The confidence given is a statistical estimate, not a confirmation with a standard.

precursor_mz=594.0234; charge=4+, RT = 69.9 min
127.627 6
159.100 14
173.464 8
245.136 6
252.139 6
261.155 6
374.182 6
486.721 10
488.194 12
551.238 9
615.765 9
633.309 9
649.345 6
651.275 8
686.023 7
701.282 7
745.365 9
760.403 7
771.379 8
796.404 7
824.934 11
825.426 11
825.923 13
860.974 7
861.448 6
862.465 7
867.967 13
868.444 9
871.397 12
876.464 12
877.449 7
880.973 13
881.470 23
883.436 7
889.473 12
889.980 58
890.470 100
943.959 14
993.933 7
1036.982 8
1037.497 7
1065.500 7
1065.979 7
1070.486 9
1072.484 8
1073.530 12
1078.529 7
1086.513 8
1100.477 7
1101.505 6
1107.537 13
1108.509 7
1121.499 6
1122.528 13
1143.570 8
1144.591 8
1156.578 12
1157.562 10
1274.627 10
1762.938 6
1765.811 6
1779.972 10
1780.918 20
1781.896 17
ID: M[+15.9949]ADHEGARAEEAEPITFPSGGGK (90%)
Mass error: -2.4 ppm | Matched intensity: 20% | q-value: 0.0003 | From protein: Striatin-3 (Strn3, Q9ERG2) | Protein positions: 402-424 | Protein's organism: Mus musculus | Neutral mass: 2372.064 Da
Peaks accounted for: y(3) 261.16, z(3) 245.14, z(7) 633.31, z(11) 1073.53, z(12) 1144.59, z(19)++ 943.96, c(4) 488.19, c(9)++ 486.72, c(10)++ 551.24, c(11)++ 615.77, c(12)++ 651.28, c(16)++ 871.40, c(19)++ 1036.98, c(20)++ 1065.50, z(13)+H 1274.63, c(10)-H 1100.48

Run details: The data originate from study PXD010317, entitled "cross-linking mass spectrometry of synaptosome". Species: Mus musculus. Recorded for this sample: run type: fraction series; strain: C57BL/6; material: cerebellum; extract: synaptosome fraction; treatment: DSSO cross-linking; fraction: SCX fraction 18. Proteins were proteolysed with trypsin. Peptides were fragmented with ETD and the spectra were recorded on LTQ Orbitrap Elite.